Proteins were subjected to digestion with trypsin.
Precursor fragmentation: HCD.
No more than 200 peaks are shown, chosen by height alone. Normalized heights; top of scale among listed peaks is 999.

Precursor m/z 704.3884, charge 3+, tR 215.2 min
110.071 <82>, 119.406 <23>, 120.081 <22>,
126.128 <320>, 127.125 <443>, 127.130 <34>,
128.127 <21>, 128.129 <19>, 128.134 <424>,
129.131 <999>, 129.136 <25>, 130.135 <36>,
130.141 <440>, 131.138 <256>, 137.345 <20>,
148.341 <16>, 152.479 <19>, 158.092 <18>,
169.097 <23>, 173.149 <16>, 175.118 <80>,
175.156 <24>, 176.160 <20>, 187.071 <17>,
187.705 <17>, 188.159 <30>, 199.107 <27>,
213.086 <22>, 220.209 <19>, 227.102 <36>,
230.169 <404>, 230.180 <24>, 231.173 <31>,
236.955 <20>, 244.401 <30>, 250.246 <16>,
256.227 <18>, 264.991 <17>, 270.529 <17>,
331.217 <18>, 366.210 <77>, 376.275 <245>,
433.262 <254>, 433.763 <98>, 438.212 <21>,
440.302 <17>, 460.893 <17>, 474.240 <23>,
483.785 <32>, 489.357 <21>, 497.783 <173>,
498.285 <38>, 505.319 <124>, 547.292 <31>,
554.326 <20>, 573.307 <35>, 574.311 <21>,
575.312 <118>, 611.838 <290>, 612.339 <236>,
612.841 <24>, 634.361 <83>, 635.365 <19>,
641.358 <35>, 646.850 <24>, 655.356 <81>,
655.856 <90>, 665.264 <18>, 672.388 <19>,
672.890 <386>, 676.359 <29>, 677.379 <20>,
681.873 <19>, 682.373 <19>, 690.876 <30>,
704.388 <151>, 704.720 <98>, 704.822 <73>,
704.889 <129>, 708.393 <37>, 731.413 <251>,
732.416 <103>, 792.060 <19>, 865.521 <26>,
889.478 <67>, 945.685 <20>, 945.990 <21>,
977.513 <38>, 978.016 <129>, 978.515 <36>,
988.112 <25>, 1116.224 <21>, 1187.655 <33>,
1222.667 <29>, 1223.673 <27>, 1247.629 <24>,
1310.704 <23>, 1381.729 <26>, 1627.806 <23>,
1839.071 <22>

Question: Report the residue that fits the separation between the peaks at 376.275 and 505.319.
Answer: A gap of 129.044 fits glutamate (E), residue mass 129.043.

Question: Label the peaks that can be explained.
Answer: y1+ +K[TMT6plex] at 376.275 | y2+ +E at 505.319 | y3+ +E at 634.361 | y4+ +P at 731.413 | y4++ at 366.210 | y6+ +SA at 889.478 | b3+ +[TMT6plex]-K[TMT6plex]YD at 865.521 | b3++ at 433.262 | b4++ +E at 497.783 | b5++ +I at 554.326 | b6+ +D at 1222.667 | b6++ at 611.838 | b7++ +S at 655.356 | b8++ +A at 690.876 | b7-NH3++ at 646.850 | b8-H2O++ at 681.873 | p+++ at 704.388 | int(AP) at 169.097 | int(PE-CO) at 199.107 | int(PE) at 227.102 | intact tag at 230.169 | reporter at 126.128 | reporter at 127.125 | reporter at 127.130 | reporter at 128.127 | reporter at 128.129 | reporter at 128.134 | reporter at 129.131 | reporter at 129.136 | reporter at 130.135 | reporter at 130.141 | reporter at 131.138 | intact tag isotope at 231.173 | b3++ isotope at 433.763 | b4++ isotope at 498.285 | b6++ isotope at 612.339 | b6++ 2nd isotope at 612.841 | y3+ isotope at 635.365 | b7++ isotope at 655.856 | b8-H2O++ isotope at 682.373 | p+++ isotope at 704.720 | y4+ isotope at 732.416 | b6+ isotope at 1223.673

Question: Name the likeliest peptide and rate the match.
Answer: [TMT6plex]-K[TMT6plex]YDEIDSAPEEK[TMT6plex]
How sure: very high, 99%

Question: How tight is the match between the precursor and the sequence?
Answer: The computed m/z is 704.3874; the error is therefore +1.5 ppm.